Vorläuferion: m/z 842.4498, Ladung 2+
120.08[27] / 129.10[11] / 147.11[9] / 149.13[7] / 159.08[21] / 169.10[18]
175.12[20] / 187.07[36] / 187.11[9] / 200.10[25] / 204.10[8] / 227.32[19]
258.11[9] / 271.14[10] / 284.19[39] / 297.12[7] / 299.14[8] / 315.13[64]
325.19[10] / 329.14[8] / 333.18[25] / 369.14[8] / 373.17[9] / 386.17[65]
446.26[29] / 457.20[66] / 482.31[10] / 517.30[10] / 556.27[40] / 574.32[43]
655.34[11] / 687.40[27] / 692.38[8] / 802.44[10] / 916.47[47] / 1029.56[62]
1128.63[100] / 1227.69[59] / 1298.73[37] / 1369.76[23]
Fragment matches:
129.10,y1-H2O
147.11,y1
159.08,a2
187.07,b2
200.10,int(AQ)
271.14,int(AQA)
297.12,b3-H2O
315.13,b3
333.18,y3
369.14,b4-NH3
386.17,b4
446.26,y4
457.20,b5
517.30,y5
556.27,b6
574.32,y6
655.34,b7
687.40,y7
802.44,y8
916.47,y9
1029.56,y10
1128.63,y11
1227.69,y12
1298.73,y13
1369.76,y14
Ranking:
  DAQAAVVINDLGALGEK, 99%
Elemental formula: C72H122N20O26
Calculated monoisotopic mass: 1682.8839 Da
Mass error: +0.7 ppm
Bonds covered: 14 of 16
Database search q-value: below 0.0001
Protein match: Lipoprotein (MXAN_5700, Q1D0I5)
Neutral mass: 1682.885 Da
Residues whose order the peaks leave open: D1-A2, G15-E16

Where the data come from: Taxonomy: Myxococcus xanthus DK 1622. Proteolysis: trypsin. Instrument = Q Exactive.